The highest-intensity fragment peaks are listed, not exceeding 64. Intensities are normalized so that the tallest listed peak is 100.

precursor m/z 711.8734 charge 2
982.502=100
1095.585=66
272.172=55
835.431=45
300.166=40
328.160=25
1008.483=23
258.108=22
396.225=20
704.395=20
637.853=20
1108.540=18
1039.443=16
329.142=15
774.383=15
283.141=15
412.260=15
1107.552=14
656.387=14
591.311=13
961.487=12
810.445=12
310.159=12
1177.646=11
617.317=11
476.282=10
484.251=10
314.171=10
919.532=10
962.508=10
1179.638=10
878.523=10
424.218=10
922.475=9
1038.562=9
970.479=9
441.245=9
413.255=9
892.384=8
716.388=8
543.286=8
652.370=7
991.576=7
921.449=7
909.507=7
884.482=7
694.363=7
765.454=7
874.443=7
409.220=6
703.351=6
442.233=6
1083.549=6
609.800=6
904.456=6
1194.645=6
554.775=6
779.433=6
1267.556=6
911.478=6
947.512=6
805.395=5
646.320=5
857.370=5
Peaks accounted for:
y4+: 476.282
y5+: 591.311
y6+: 704.395
y7+: 835.431
y8+: 982.502
y9+: 1095.585
y10+: 1194.645
b4+: 328.160
b5+: 441.245
y7-H2O++: 409.220
b5-NH3+: 424.218
a4+: 300.166
parent-NH3++: 703.351
Shortlist:
1. GGNVLFMLDTVTR | 0.99
Calculated monoisotopic mass: 1421.7337 Da
Precursor error: -1.0 ppm
Share of listed intensity explained: 39%
Bonds covered: 7 of 12
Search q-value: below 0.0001
Protein: Type 3 secretion system ATPase (sctN, A0A4Y6BPI2)
Protein's organism: Myxococcus xanthus
Order taken from the database: G1-N3, T10-R13

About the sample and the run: Organism of origin: Myxococcus xanthus. Conditions of this sample: material: cells; treatment: biotin 100 µM and cephalexin 35 µg/ml; time: 4 h; medium: 1% CTT liquid medium; extract: streptavidin enrichment of biotinylated proteins, on-bead tryptic digest. Cleavage enzyme: trypsin. How were the spectra acquired? On Orbitrap Exploris 480, using HCD.